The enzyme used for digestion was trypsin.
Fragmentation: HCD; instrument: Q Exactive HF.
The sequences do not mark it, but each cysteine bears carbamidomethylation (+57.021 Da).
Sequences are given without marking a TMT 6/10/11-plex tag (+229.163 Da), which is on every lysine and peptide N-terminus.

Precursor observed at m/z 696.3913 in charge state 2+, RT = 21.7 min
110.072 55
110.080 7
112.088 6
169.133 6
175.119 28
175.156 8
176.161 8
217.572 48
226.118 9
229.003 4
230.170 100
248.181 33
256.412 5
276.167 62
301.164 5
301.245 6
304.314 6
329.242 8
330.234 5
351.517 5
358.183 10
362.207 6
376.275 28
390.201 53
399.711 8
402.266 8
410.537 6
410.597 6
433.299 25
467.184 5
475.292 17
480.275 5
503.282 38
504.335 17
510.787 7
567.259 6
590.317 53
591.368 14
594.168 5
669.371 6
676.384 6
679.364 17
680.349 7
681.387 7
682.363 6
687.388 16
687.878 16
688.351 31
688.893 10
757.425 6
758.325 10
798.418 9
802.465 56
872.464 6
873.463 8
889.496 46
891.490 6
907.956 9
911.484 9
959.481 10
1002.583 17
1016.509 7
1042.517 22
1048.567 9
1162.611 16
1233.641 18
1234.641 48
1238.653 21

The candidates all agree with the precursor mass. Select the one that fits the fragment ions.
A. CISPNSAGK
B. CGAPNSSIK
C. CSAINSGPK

Best fit: A
Matching b and y ions: 12 for A, 4 for B and 4 for C.

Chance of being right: 99%
Ions assigned:
230.170,whole tag
362.207,a1
376.275,y1
390.201,b1
433.299,y2
475.292,a2
503.282,b2
504.335,y3
590.317,b3
591.368,y4
687.388,prec-18^2+
687.878,prec-17^2+
802.465,y6
872.464,y7-17
889.496,y7
959.481,b7
1002.583,y8
1016.509,b8